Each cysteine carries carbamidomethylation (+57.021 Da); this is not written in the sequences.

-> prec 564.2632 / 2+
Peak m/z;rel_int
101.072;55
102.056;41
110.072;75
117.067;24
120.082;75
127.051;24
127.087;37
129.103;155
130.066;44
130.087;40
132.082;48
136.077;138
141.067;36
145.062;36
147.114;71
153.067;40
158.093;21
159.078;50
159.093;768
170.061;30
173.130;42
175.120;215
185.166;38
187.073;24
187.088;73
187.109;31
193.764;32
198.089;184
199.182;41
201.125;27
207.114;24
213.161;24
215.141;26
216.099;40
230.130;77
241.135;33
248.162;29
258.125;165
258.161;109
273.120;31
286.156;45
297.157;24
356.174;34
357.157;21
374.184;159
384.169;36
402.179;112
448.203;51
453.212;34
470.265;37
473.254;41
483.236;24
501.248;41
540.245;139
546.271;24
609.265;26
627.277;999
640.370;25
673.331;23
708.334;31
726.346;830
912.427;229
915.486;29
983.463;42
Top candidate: GSAWVSSYDR, probability 99%
Theoretical neutral mass: 1126.5043 Da
Share of listed intensity explained: 78%
Protein match: Cornulin (CRNN, Q9UBG3)
Residues: 160-169
Labelled peaks: 117.067 is a2+; 127.051 is b2-H2O+; 136.077 is imm Y; 141.067 is SA-H2O internal; 145.062 is b2+; 158.093 is y1-NH3+; 159.078 is SA internal; 159.093 is imm W; 175.120 is y1+; 187.109 is VS internal; 198.089 is b3-H2O+; 216.099 is b3+; 230.130 is AW-CO internal; 258.125 is AW internal; 258.161 is WV-CO internal; 273.120 is y2-NH3+; 286.156 is WV internal; 374.184 is a4+; 384.169 is b4-H2O+; 402.179 is b4+; 448.203 is y7-NH3++; 453.212 is y3+; 473.254 is a5+; 483.236 is b5-H2O+; 501.248 is b5+; 540.245 is y4+; 609.265 is y5-H2O+; 627.277 is y5+; 708.334 is y6-H2O+; 726.346 is y6+; 912.427 is y7+; 983.463 is y8+

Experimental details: The specimen is from Homo sapiens. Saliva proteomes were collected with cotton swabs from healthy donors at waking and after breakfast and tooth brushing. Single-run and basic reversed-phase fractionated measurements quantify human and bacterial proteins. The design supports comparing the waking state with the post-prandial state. Recorded for this sample: material: saliva; clinical group: healthy; fraction: 1. The technique used to fragment the peptides was HCD.